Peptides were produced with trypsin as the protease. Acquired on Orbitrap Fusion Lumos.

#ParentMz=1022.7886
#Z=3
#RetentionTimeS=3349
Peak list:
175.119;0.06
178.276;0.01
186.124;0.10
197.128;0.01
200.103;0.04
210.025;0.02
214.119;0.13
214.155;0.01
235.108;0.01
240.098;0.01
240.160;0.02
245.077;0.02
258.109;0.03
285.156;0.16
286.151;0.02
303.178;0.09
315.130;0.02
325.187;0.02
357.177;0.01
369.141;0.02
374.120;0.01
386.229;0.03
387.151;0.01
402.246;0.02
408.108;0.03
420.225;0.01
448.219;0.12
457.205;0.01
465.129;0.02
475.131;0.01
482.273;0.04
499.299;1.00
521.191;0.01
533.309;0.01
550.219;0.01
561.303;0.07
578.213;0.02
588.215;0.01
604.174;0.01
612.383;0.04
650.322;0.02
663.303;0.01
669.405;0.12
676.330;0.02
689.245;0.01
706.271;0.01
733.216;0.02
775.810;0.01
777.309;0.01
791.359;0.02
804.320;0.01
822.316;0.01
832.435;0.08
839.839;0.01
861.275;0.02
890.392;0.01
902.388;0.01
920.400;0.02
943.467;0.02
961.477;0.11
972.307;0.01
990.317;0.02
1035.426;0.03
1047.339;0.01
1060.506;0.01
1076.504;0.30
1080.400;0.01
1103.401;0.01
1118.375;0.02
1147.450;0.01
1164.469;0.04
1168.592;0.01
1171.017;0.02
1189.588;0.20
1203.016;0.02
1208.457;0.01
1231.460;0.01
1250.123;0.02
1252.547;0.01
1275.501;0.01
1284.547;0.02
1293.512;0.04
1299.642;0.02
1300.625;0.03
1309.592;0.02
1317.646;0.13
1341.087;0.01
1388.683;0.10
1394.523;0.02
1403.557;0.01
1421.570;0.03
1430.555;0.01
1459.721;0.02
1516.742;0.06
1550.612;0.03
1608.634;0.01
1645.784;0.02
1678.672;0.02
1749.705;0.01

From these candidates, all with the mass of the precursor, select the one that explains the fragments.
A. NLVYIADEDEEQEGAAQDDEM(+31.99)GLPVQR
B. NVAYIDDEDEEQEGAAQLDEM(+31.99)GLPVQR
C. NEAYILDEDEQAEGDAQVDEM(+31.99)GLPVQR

Answer: B

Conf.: strong
Peaks accounted for: 175.12: y1, 303.18: y2, 402.25: y3, 499.30: y4, 612.38: y5, 669.41: y6, 832.44: y7, 961.48: y8, 1076.50: y9, 1189.59: y10, 1317.65: y11, 1388.68: y12, 1459.72: y13, 1516.74: y14, 1645.78: y15, 214.12: b2, 285.16: b3, 448.22: b4, 561.30: b5, 676.33: b6, 791.36: b7, 920.40: b8, 1035.43: b9, 1164.47: b10, 1293.51: b11, 1421.57: b12, 1550.61: b13, 1678.67: b15, 1749.71: b16, 286.15: y2-NH3, 482.27: y4-NH3, 943.47: y8-H2O, 1299.64: y11-H2O, 1300.63: y11-NH3, 650.32: y11-H2O++, 902.39: b8-H2O, 1147.45: b10-NH3, 1275.50: b11-H2O, 1403.56: b12-H2O, 186.12: a2, 420.23: a4, 533.31: a5, 197.13: internal PV, 200.10: internal AQ, 235.11: internal AY, 240.10: internal EQ-H2O, 245.08: internal DE, 258.11: internal EQ, 315.13: internal QEG, 325.19: internal PVQ, 357.18: internal QLD, 369.14: internal EEQ-H2O, 374.12: internal EDE, 387.15: internal EEQ, 408.11: internal DEM(+31.99), 465.13: internal DEM(+31.99)G, 475.13: internal DDED, 521.19: internal LDEM(+31.99)